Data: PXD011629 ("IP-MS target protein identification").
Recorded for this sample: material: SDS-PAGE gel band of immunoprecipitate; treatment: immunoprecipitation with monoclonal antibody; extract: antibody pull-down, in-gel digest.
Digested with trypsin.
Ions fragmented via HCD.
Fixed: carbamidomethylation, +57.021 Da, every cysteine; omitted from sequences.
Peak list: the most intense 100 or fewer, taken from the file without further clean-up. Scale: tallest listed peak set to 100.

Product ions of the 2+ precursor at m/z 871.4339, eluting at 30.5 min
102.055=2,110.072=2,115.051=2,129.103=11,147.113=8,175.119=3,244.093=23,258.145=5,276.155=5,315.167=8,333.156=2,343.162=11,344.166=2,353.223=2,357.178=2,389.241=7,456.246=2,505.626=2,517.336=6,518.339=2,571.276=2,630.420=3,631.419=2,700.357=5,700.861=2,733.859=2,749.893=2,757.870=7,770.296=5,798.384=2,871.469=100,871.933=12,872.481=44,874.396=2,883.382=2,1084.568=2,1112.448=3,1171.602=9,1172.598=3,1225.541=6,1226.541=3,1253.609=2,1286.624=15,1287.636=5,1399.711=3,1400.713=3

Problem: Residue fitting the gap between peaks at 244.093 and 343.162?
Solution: The spacing of 99.069 matches valine (V), whose residue mass is 99.068.

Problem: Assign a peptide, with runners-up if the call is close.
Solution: GGEVLDSSHDDIKLEK
Chance of being right: 0.99
Not ruled out: nothing close

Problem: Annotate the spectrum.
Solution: 102.055 -> imm(E), 110.072 -> imm(H), 115.051 -> b2, 129.103 -> y1-H2O, 147.113 -> y1, 244.093 -> b3, 258.145 -> y2-H2O, 276.155 -> y2, 315.167 -> a4, 343.162 -> b4, 344.166 -> b4 isotope, 389.241 -> y3, 456.246 -> b5, 517.336 -> y4, 518.339 -> y4 isotope, 571.276 -> b6, 630.420 -> y5, 631.419 -> y5 isotope, 700.357 -> y12²⁺, 700.861 -> y12²⁺ isotope, 733.859 -> b14²⁺, 749.893 -> y13²⁺, 798.384 -> b15²⁺, 1084.568 -> y9, 1112.448 -> b11, 1171.602 -> y10, 1172.598 -> y10 isotope, 1225.541 -> b12, 1226.541 -> b12 isotope, 1286.624 -> y11, 1287.636 -> y11 isotope, 1399.711 -> y12, 1400.713 -> y12 isotope

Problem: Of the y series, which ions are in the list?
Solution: y1, y2, y3, y4, y5, y9, y10, y11, y12 and y13.

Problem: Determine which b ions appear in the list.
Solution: b2, b3, b4, b5, b6, b11, b12, b14 and b15.